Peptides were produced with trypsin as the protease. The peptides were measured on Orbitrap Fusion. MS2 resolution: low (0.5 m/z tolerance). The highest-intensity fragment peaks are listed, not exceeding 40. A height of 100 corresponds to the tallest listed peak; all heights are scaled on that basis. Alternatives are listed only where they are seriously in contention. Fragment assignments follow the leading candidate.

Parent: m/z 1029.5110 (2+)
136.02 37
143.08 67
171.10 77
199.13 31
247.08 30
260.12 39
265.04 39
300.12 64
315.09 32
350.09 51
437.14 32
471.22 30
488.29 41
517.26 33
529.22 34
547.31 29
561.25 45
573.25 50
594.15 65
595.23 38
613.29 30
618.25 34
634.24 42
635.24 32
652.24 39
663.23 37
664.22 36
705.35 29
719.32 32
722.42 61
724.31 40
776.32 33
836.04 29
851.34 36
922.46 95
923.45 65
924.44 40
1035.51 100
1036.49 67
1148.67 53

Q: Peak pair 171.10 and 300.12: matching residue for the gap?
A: A difference of 129.02 is observed; it matches glutamate (E), residue mass 129.04.

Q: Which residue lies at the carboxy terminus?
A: Lysine, K.

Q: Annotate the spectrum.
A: {"136.02": "Y immonium", "143.08": "a(2)", "171.10": "b(2)", "260.12": "y(2)", "300.12": "b(3)", "488.29": "y(4)", "705.35": "y(6)-NH3", "722.42": "y(6)", "851.34": "y(7)", "922.46": "y(8)", "923.45": "y(8) iso1", "1035.51": "y(9)", "1036.49": "y(9) iso1", "1148.67": "y(10)"}

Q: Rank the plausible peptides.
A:
- GIEYGDM[Oxidation]QLIAEAYDLLK	99%

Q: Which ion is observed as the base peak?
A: What appears at m/z 1035.51 is y(9), namely the last 9 residues (IAEAYDLLK), charge 1+.